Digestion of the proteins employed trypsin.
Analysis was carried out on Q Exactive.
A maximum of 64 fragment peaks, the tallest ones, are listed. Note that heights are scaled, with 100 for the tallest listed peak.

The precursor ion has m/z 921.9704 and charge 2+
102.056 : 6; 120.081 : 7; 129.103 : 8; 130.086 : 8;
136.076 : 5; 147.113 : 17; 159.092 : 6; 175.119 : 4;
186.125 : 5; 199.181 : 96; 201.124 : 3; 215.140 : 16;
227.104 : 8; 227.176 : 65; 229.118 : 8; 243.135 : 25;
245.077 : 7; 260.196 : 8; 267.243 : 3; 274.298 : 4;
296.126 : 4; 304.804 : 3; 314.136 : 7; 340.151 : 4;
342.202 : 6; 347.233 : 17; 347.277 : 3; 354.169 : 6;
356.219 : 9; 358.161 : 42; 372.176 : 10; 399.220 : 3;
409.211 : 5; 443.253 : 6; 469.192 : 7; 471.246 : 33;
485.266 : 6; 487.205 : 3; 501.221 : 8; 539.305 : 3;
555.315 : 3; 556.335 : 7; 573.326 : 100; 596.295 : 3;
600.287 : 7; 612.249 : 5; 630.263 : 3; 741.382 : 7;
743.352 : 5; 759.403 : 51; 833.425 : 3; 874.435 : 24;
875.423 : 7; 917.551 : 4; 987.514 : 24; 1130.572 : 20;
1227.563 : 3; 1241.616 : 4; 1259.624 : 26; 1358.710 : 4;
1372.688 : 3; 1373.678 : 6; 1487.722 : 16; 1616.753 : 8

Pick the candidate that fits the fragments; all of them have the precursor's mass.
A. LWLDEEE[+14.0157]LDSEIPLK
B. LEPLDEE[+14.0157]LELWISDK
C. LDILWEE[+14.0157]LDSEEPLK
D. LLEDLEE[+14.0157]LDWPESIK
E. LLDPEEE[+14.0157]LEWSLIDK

D, which is LLEDLEE[+14.0157]LDWPESIK. Ion matches (b and y): 2 for A, 2 for B, 4 for C, 15 for D and 4 for E.

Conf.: 0.90
Annotation:
imm(E) 102.056
y1-H2O 129.103
y1-NH3 130.086
y1 147.113
imm(W) 159.092
a2 199.181
SI internal 201.124
LE-CO internal 215.140
PE internal 227.104
b2 227.176
DL internal 229.118
LE internal 243.135
ED internal 245.077
y2 260.196
PES-H2O internal 296.126
PES internal 314.136
LED-H2O internal 340.151
y3 347.233
b3 356.219
LED internal 358.161
E[+14.0157]LD internal 372.176
a4 443.253
b4 471.246
EDLE internal 487.205
DLEE[+14.0157] internal 501.221
y5-H2O 555.315
y5 573.326
y6-H2O 741.382
y6 759.403
y7 874.435
y8 987.514
y9 1130.572
y10-H2O 1241.616
y10 1259.624
y11 1372.688
y12 1487.722
y13 1616.753